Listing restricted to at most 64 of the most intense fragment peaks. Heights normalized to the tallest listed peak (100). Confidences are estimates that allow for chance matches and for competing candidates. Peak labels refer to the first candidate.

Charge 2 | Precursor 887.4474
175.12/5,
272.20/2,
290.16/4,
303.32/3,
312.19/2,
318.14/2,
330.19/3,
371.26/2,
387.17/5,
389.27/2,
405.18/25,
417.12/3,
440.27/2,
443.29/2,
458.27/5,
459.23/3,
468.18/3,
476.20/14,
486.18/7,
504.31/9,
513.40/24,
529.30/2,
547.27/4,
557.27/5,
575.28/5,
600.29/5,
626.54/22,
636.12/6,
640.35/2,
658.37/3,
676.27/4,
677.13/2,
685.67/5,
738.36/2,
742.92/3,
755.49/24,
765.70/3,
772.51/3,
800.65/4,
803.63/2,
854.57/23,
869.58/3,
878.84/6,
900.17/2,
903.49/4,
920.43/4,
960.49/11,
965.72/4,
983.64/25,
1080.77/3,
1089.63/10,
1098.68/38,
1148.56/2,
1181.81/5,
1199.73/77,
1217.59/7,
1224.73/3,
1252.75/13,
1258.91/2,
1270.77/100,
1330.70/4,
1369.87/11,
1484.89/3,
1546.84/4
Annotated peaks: 272.20 -> b3-H2O | 290.16 -> b3 | 303.32 -> y2 | 387.17 -> b4-H2O | 405.18 -> b4 | 476.20 -> a5 | 486.18 -> b5-H2O | 504.31 -> b5 | 513.40 -> y4 | 547.27 -> a6 | 557.27 -> b6-H2O | 575.28 -> b6 | 626.54 -> y5 | 658.37 -> b7-H2O | 676.27 -> b7 | 677.13 -> b7 13C | 742.92 -> y13^2+ | 755.49 -> y6 | 854.57 -> y7 | 920.43 -> b9 | 965.72 -> y8-H2O | 983.64 -> y8 | 1080.77 -> y9-H2O | 1098.68 -> y9 | 1148.56 -> b11 | 1181.81 -> y10-H2O | 1199.73 -> y10 | 1252.75 -> y11-H2O | 1270.77 -> y11 | 1330.70 -> a13 | 1369.87 -> y12 | 1484.89 -> y13
Call: SSDDVATDEVELPIKR 99%
PTMs: none; Chemical formula: C74H124N20O30; Backbone bonds with an ion: 11 of 15; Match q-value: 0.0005; Neutral mass: 1772.880 Da; Residues the ladder does not order: S1-D3, P13-I14, K15-R16

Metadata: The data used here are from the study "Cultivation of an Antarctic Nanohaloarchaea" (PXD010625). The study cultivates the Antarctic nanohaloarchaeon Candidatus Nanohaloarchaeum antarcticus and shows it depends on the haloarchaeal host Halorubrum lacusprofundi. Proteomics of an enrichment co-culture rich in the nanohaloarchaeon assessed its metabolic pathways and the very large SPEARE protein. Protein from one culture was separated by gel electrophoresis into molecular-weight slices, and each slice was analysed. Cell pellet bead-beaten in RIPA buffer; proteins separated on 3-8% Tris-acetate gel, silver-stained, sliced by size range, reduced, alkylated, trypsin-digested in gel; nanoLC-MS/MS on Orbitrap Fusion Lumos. Sample conditions: run type: fraction series; organism: Candidatus Nanohaloarchaeum antarcticus with Halorubrum lacusprofundi (enrichment co-culture); material: cells (whole cell protein extract); extract: SDS-PAGE gel slice, in-gel trypsin digest; fraction: gel slice 175-315 kDa. Cleaved with trypsin. Instrument used: Orbitrap Fusion Lumos. Fragment tolerance: 0.5 m/z.